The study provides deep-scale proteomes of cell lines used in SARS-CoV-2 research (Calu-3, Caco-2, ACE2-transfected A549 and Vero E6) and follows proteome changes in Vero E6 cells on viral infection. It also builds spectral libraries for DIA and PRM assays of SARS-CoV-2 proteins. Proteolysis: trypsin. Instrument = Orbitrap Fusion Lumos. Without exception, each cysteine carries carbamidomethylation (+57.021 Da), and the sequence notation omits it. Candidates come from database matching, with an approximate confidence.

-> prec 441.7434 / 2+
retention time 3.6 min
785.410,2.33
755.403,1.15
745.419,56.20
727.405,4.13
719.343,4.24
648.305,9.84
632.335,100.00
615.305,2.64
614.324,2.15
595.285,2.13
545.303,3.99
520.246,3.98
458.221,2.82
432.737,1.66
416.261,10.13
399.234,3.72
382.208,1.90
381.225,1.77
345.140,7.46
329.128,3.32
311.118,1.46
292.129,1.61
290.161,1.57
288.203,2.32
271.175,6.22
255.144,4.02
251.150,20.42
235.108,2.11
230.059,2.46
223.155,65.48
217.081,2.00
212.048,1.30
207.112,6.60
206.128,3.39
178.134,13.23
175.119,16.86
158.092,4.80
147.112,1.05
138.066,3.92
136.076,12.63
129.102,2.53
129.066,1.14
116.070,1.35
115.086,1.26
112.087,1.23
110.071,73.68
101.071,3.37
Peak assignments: 175.119 y1, 288.203 y2, 416.261 y3, 545.303 y4, 632.335 y5, 745.419 y6, 251.150 b2, 595.285 b5, 158.092 y1-17, 271.175 y2-17, 399.234 y3-17, 614.324 y5-18, 615.305 y5-17, 727.405 y6-18, 223.155 a2, 432.737 parent-18(2+), 217.081 int(SE), 345.140 int(SEQ), 458.221 int(ISEQ), 101.071 Q immonium, 110.071 H immonium, 112.087 R-17 immonium
Peptide matches:
1. HISEQLR - likely, 80%
2. HLSEQLR - long shot, 20%